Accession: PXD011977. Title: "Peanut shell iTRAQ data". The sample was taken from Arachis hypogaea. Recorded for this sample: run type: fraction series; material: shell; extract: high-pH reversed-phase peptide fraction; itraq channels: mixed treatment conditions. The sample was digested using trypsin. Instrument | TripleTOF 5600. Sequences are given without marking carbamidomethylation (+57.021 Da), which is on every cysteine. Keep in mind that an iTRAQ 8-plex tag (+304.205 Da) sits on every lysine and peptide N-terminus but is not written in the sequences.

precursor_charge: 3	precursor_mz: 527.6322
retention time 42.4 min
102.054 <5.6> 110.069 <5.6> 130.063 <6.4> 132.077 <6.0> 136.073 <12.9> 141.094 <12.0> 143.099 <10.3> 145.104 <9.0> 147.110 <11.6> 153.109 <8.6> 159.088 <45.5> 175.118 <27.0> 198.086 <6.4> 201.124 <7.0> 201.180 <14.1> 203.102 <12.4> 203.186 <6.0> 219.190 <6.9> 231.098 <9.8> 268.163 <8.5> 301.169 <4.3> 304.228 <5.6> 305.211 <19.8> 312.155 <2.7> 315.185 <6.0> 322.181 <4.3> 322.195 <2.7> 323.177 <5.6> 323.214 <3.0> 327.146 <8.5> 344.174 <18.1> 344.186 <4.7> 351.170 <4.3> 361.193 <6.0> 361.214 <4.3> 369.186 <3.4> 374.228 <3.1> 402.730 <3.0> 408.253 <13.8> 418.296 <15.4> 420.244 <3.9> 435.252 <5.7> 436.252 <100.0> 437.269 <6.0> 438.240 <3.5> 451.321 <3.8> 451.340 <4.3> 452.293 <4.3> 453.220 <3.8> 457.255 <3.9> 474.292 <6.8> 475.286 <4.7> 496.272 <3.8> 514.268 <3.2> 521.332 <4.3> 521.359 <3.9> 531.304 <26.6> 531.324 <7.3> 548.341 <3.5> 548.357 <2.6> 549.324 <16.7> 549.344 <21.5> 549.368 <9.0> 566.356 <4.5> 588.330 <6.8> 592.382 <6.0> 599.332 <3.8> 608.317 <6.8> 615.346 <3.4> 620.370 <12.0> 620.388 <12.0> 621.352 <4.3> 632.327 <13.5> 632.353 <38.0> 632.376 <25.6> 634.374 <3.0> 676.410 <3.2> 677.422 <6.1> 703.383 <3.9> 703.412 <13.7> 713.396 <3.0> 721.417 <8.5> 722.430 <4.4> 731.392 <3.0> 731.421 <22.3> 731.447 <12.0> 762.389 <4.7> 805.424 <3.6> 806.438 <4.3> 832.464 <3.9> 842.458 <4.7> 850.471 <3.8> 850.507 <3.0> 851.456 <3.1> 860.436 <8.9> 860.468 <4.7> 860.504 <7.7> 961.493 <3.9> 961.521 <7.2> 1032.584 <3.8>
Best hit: MLATEVTGLWR - very high, 99%
PTMs: only the fixed ones | Molecular formula: C64[13C]7H117N18[15N]O19S | Theoretical neutral mass: 1579.8699 Da | Precursor error: +3.1 ppm | Share of listed intensity explained: 47% | Bond coverage: 10 of 10
Fragment matches: 436.252 [b1]; 632.353 [y5]; 175.118 [y1]; 531.304 [y4]; 731.421 [y6]; 549.344 [b2]; 305.211 [cleaved tag]; 344.174 [y2-NH3]; 408.253 [a1]; 703.412 [b4-H2O]; 203.102 [int TE-CO]; 620.370 [b3]; 231.098 [int TE]; 721.417 [b4]; 531.324 [b2-H2O]; 961.521 [y8]; 201.124 [int VT]; 474.292 [y3]; 592.382 [a3]; 361.193 [y2]; 102.054 [immonium E]; 860.468 [y7]; 842.458 [y7-H2O]; 521.332 [a2]; 832.464 [b5-H2O]; 457.255 [y3-NH3]; 850.471 [b5]; 1032.584 [b7-H2O]; 514.268 [y4-NH3]; 713.396 [y6-H2O]